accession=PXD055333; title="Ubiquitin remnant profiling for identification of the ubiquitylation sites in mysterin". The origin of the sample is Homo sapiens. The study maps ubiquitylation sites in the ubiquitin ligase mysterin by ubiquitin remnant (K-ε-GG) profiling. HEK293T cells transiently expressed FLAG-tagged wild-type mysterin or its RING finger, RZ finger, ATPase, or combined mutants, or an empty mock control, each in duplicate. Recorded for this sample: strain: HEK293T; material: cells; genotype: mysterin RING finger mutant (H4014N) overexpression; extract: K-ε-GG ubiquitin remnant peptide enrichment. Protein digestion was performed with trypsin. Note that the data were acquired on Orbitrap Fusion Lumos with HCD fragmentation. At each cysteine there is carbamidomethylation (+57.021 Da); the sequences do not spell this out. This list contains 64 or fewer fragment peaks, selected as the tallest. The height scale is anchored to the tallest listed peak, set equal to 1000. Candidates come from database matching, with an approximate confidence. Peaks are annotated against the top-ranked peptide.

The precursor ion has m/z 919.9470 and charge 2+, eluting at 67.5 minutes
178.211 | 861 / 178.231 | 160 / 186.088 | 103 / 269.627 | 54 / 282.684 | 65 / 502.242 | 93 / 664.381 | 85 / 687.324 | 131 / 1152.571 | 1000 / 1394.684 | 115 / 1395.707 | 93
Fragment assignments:
- 664.38: y6
- 1152.57: y10
- 186.09: b2 +GQ
- 687.32: b5 +MQK(+114.04)
- 502.24: int MQK(+114.04)
Proposed peptide: GQMQK(+114.04)PFEDASFALR - good
PTMs: a diglycine remnant of ubiquitin on K5 | Chemical formula: C80H123N23O25S | Calculated mass: 1837.8781 Da | Error: +0.7 ppm | Intensity explained: 51% | Protein match: Peptidyl-prolyl cis-trans isomerase NIMA-interacting 1 (PIN1, Q13526) | Protein's organism: Homo sapiens | Measured neutral mass: 1837.879 Da | Stretches of unproven order: G1-Q2, M3-K5, P6-D9, A10-R15